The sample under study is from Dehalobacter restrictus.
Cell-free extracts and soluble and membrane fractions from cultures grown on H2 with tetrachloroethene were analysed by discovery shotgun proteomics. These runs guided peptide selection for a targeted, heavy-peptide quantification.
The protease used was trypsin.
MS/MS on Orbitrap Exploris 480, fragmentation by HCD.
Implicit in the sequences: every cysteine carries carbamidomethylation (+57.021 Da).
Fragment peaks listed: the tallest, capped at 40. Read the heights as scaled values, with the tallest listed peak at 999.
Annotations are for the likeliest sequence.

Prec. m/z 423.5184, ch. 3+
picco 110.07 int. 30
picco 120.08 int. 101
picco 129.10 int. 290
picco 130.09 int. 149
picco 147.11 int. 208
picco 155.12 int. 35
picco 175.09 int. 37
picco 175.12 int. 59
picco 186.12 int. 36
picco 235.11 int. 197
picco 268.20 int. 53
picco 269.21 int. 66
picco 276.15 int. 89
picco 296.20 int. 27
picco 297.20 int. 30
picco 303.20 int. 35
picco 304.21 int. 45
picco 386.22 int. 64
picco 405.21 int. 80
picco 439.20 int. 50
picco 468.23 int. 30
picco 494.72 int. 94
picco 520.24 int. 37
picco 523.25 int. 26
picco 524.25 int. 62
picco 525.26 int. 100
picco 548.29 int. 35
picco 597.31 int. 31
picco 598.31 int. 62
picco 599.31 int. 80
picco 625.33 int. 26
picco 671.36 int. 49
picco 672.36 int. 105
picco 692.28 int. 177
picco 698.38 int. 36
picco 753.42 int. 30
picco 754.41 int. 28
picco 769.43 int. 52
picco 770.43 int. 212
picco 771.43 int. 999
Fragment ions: 175.12 = y1 +R, 405.21 = y3 +TE, 520.24 = y4 +D, 692.28 = y6 +GD, 439.20 = y8++ +GK, 494.72 = y9-H2O++, 235.11 = a2, 120.08 = F immonium
Peptide matches:
1. DFEGKGDDTER | confident, 99%
PTMs: none; Elemental formula: C51H77N15O23; Calculated monoisotopic mass: 1267.5317 Da; Share of listed intensity explained: 20%; Source protein: Chaperone protein DnaK (dnaK, A0A857DFR9); Position in protein: 523-533; Measured neutral mass: 1267.533 Da; Order taken from the database: D1-E3, G4-K5, G6-D7, T9-E10